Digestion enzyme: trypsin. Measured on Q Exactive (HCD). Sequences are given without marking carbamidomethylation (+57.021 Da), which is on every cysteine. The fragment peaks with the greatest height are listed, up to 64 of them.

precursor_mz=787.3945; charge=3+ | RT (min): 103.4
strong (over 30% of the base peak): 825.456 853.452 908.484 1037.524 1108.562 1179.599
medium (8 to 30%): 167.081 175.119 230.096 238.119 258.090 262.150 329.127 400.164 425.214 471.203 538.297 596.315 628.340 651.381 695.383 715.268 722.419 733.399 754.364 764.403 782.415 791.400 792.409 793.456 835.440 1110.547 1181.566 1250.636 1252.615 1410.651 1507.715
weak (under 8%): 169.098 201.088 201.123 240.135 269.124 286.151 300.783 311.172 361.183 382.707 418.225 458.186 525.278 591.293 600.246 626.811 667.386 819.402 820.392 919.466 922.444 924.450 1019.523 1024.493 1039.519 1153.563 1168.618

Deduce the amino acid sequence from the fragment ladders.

The precursor is at m/z 787.3945, its charge is 3+, and its neutral mass is 2359.162 Da.

y-ion series, C-terminus onward, starting at 19.018 (water plus a proton):
y1 175.119: +156.101 = R
y2 262.150: +87.031 = S
y3 425.214: +163.064 = Y
y4 538.297: +113.083 = L/I
y5 651.381: +113.084 = L/I
y6 722.419: +71.038 = A
y7 793.456: +71.037 = A
y8 908.484: +115.028 = D
y9 1037.524: +129.040 = E
y10 1108.562: +71.038 = A
y11 1179.599: +71.037 = A
y12 1250.636: +71.037 = A
y14 1507.715: +257.079 = possibly C(+57.02) + P (order not shown)
Step from the last y ion to MH+: 852.45 = an unresolved gap

b ladder as read from the N-terminus, with a proton (1.007) as the base:
b2 286.151: +285.144 = possibly E + R, or V + W (order not shown)
b 525.278: +239.127 = an unresolved gap
b 596.315: +71.037 = A
b 695.383: +99.068 = V
b 782.415: +87.032 = S
b 853.452: +71.037 = A
b 1181.566: +328.114 = an unresolved gap
b 1252.615: +71.049 = A

That gives <gap 285.144><gap 239.127>AVSA<gap 257.079>AAAEDAALLYSR; these steps do not settle the rest. Any L could be I.

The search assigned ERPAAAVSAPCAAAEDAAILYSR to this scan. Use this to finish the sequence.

ER accounts for the 285.144 gap (calc. 285.144).
PAA accounts for the 239.127 gap (calc. 239.127).
PC[Carbamidomethyl] accounts for the 257.079 gap (calc. 257.083).
The whole peptide comes to 2359.159 Da, against 2359.162 measured.

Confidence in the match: 99%
Identified fragments: 175.119 -> y1, 262.150 -> y2, 425.214 -> y3, 538.297 -> y4, 651.381 -> y5, 722.419 -> y6, 793.456 -> y7, 908.484 -> y8, 1037.524 -> y9, 1108.562 -> y10, 1179.599 -> y11, 1250.636 -> y12, 1507.715 -> y14, 754.364 -> y14++, 286.151 -> b2, 525.278 -> b5, 596.315 -> b6, 695.383 -> b7, 782.415 -> b8, 853.452 -> b9, 1181.566 -> b12, 591.293 -> b12++, 1252.615 -> b13, 626.811 -> b13++, 1019.523 -> y9-H2O, 269.124 -> b2-NH3, 764.403 -> b8-H2O, 382.707 -> b8-H2O++, 835.440 -> b9-H2O, 418.225 -> b9-H2O++, 667.386 -> a7, 825.456 -> a9, 169.098 -> internal PA, 201.088 -> internal AE, 230.096 -> internal PC-CO, 240.135 -> internal PAA, 258.090 -> internal PC, 311.172 -> internal PAAA, 329.127 -> internal APC, 400.164 -> internal APCA, 471.203 -> internal PCAAA, 600.246 -> internal PCAAAE
Apparently also in the isolation window: KDLYANNVLSGGTTMYPGIADR, charge 3, m/z 786.06; its peaks: 361.183 -> y3, 628.340 -> y6, 791.400 -> y7, 819.402 -> b7, 922.444 -> y8